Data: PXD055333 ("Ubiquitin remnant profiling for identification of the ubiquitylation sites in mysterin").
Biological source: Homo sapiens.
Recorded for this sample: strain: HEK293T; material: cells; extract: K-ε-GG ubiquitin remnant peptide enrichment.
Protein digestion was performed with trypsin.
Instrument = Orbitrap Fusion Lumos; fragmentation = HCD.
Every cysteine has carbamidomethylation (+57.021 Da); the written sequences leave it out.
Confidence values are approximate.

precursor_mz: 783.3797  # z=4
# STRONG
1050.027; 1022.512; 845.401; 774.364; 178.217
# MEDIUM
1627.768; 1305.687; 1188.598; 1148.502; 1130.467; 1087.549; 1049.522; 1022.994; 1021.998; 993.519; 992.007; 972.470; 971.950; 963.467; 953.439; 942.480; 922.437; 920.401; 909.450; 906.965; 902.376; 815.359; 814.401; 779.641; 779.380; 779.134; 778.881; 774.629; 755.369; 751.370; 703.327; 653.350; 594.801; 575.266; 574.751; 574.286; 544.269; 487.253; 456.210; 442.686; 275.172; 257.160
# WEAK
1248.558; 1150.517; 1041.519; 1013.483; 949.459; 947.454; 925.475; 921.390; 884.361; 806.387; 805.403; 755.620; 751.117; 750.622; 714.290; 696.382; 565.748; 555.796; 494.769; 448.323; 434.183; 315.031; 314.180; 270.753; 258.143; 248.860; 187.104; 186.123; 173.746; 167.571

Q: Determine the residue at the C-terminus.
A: K = lysine.

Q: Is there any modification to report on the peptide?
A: Yes, as follows: a diglycine remnant of ubiquitin on K20.

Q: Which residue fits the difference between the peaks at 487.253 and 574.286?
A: The spacing comes out at 87.033. That corresponds to serine (S), residue mass 87.032.

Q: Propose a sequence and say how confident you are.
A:
1. ESKEEETSIDVAGKPNEVTK[+114.0429]AAESPDQK (0.99)

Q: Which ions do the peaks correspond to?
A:
275.172: y(2)+
487.253: y(4)+
574.286: y(5)+
703.327: y(6)+
774.364: y(7)+
845.401: y(8)+
1087.549: y(9)+
544.269: y(9)++
1188.598: y(10)+
594.801: y(10)++
1627.768: y(14)+
814.401: y(14)++
906.965: y(16)++
942.480: y(17)++
992.007: y(18)++
1049.522: y(19)++
751.117: y(27)++++
920.401: b(8)+
1148.502: b(10)+
574.751: b(10)++
922.437: b(17)++
971.950: b(18)++
257.160: y(2)-H2O+
258.143: y(2)-NH3+
805.403: y(14)-H2O++
456.210: b(4)-H2O+
714.290: b(6)-H2O+
902.376: b(8)-H2O+
1130.467: b(10)-H2O+
565.748: b(10)-H2O++
963.467: b(18)-NH3++
1013.483: b(19)-H2O++
778.881: p-H2O++++
779.134: p-NH3++++
186.123: internal-GK
751.370: y(27)++++ 13C
779.380: p-NH3++++ 13C
1050.027: y(19)++ 13C